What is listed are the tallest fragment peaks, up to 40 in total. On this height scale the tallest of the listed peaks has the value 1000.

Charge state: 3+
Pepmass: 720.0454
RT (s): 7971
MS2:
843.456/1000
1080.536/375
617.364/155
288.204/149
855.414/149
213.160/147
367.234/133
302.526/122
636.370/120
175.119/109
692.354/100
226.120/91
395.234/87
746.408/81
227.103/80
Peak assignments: y1 +R = 175.119; y5 = 692.354; y6 +Y = 855.414; y8 +PQ = 1080.536; b4 = 395.234; b6 +QL = 636.370; a4 = 367.234
Peptide call: (-17.03)-QLGIQLISNQPQYSMLWR
Confidence: 90%
PTMs: cyclisation to pyroglutamate on the N-terminus
Formula: C98H152N26O27S
Theoretical neutral mass: 2157.1041 Da
Intensity explained: 37%
Bonds covered: 6 of 17
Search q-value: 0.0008

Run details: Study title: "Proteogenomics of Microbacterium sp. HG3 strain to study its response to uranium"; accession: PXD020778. The analysed material came from Microbacterium sp. Protein digestion was performed with trypsin. Source instrument: Q Exactive HF.